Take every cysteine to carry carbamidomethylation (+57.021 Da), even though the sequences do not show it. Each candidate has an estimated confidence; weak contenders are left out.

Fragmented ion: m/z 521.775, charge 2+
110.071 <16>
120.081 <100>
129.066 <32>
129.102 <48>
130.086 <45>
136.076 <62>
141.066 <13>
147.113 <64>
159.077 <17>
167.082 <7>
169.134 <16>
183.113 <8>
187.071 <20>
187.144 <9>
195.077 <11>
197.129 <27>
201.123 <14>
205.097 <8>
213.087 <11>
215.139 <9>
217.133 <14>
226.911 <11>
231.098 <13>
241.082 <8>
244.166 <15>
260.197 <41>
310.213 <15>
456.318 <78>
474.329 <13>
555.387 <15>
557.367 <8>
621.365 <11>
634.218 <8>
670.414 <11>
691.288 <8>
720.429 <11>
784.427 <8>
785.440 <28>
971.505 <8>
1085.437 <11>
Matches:
  AGQ(deam)DN(deam)VPVLK (99%)
Theoretical neutral mass: 1041.5342 Da; Intensity explained: 45%; Backbone bonds with an ion: 8 of 9; Protein match: Sodium/potassium-transporting ATPase subunit alpha (A4LAB2); Order taken from the database: P7-V8
Interpreted peaks: 456.318: y4, 147.113: y1, 129.102: y1-H2O, 130.086: y1-NH3, 260.197: y2, 129.066: b2, 785.440: y7, 310.213: internal-PVL, 555.387: y5, 670.414: y6, 971.505: y9, 241.082: b3-NH3

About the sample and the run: Derived from Doryteuthis pealeii. Multi-protease digestion; acetyl-lysine, ADP-ribosylation remnant (snake venom phosphodiesterase) and ubiquitin remnant enrichments with matching abundance runs; LC-MS/MS on an Orbitrap Exploris 480. Protein cleavage by trypsin. The fragmentation method was HCD, and the measurements were made on Orbitrap Exploris 480.